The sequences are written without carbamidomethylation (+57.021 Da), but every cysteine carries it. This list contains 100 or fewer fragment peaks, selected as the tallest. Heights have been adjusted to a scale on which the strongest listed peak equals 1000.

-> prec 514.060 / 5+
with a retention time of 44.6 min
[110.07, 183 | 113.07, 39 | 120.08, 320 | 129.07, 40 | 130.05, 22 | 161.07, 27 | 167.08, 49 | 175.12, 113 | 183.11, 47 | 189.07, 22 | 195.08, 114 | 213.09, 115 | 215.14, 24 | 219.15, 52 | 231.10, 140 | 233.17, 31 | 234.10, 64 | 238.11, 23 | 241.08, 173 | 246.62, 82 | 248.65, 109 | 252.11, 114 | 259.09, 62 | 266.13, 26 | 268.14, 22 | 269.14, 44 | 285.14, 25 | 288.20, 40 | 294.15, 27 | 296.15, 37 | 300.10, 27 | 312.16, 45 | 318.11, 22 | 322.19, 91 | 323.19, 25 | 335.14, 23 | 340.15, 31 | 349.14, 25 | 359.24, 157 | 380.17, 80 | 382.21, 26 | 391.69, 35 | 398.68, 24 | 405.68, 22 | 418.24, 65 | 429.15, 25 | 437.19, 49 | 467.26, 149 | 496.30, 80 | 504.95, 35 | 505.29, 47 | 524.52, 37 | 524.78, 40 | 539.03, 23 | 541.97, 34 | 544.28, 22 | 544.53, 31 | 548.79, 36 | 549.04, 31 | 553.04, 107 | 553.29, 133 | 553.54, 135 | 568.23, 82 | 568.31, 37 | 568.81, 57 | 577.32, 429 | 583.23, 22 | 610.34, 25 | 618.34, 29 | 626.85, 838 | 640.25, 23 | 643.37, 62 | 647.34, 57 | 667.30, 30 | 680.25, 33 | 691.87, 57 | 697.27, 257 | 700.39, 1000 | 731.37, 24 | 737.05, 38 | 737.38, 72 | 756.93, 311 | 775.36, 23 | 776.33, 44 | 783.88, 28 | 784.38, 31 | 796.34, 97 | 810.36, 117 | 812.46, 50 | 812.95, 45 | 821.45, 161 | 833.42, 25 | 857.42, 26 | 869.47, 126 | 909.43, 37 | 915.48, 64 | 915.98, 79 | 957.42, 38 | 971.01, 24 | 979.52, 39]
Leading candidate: EEVGGHQGMELFVQRPEFHALR (0.99)
Molecular formula: C113H172N34O33S
Monoisotopic mass: 2565.2547 Da
Share of listed intensity explained: 66%
Protein match: Aminoacylase-1 (ACY1, Q03154)
Protein positions: 147-168
Species: Homo sapiens
Residues whose order the peaks leave open: G4-Q7, G8-M9, Q14-R15, P16-E17
Peak assignments: y1 = 175.12; y2 = 288.20; y3 = 359.24; y4 = 496.30; y4²⁺ = 248.65; y5 = 643.37; y5²⁺ = 322.19; y7 = 869.47; y9²⁺ = 577.32; y10²⁺ = 626.85; y10³⁺ = 418.24; y11²⁺ = 700.39; y11³⁺ = 467.26; y12²⁺ = 756.93; y12³⁺ = 504.95; y13²⁺ = 821.45; y15²⁺ = 915.48; y19³⁺ = 737.05; b2 = 259.09; y9-H2O²⁺ = 568.31; y9-NH3²⁺ = 568.81; y10-NH3²⁺ = 618.34; y11-NH3²⁺ = 691.87; b2-H2O = 241.08; b3-H2O = 340.15; b8-H2O = 776.33; a2 = 231.10; internal GM-CO = 161.07; internal GM = 189.07; internal GGH = 252.11; internal HQ = 266.13; internal FH = 285.14; internal GME-H2O = 300.10; internal GME = 318.11; internal GGHQ = 380.17; imm(H) = 110.07; imm(F) = 120.08; y12³⁺ M+1 = 505.29; y19³⁺ M+1 = 737.38; y15²⁺ M+1 = 915.98

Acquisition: The biological source of the sample is Homo sapiens. Peptide fragmentation: HCD.